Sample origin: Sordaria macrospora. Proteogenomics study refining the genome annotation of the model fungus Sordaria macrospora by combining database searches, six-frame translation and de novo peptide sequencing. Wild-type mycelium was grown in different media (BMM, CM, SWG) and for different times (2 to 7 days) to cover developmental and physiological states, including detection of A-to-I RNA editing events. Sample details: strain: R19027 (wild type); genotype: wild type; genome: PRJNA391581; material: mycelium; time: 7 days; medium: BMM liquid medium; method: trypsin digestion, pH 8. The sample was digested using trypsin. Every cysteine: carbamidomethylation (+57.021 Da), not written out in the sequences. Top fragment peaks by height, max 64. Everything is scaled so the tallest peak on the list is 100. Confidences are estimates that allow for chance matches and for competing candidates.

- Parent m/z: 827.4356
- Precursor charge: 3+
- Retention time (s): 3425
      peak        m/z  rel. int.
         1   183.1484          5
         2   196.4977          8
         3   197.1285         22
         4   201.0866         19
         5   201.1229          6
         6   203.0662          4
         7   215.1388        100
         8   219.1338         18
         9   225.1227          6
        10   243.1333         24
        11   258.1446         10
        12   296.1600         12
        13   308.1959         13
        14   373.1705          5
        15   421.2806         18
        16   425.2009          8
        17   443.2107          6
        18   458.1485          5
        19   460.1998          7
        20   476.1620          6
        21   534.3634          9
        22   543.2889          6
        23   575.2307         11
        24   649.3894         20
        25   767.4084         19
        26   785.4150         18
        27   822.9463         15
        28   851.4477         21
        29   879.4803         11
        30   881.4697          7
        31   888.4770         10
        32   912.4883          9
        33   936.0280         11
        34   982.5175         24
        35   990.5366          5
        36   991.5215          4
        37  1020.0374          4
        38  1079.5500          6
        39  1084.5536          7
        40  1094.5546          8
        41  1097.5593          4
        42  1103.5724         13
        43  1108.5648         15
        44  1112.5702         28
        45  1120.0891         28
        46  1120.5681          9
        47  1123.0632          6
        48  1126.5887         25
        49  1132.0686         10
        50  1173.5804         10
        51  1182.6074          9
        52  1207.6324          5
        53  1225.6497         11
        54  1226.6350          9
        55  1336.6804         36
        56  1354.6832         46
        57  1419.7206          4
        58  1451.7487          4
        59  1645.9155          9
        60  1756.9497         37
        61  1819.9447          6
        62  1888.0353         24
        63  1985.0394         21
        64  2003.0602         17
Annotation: y2 +TV = 219.1338, y11 = 1126.5887, b2 +EI = 243.1333, b4 +AE = 443.2107, b7 +VSR = 785.4150, b10 +PNT = 1097.5593, b11 +K = 1225.6497, b12 +E = 1354.6832, b13 +P = 1451.7487, b17 = 1888.0353, b18 +D = 2003.0602, y2-18 = 201.1229, y3-18 = 258.1446, y4-18 = 373.1705, y5-18 = 460.1998, y6-18 = 575.2307, b2-18 = 225.1227, b3-18 = 296.1600, b4-18 = 425.2009, b7-18 = 767.4084, b10-18 = 1079.5500, b11-18 = 1207.6324, b12-18 = 1336.6804, b15-17(2+) = 822.9463, b16-18 = 1756.9497, b16-17(2+) = 879.4803, b17-17(2+) = 936.0280, b18-18 = 1985.0394, b20-17(2+) = 1094.5546, b21-17(2+) = 1123.0632, b22-17(2+) = 1173.5804, a2 = 215.1388, AE internal = 201.0866, DS internal = 203.0662, PPI internal = 308.1959, PPIL internal = 421.2806, PPILI internal = 534.3634, PPILID internal = 649.3894
Match: EIAEVSRPNTKEPPILIDSDGTV
Certainty: high
Matched intensity: 69%; Protein match: Uncharacterized protein (SMACR_03939, A0A8S9A350); Location: 519-541; Neutral mass: 2479.285 Da; Termini: one end was not made by the enzyme; Residues the ladder does not order: E1-I2, A3-E4, V5-R7, P8-T10, P14-I17, S19-G21, T22-V23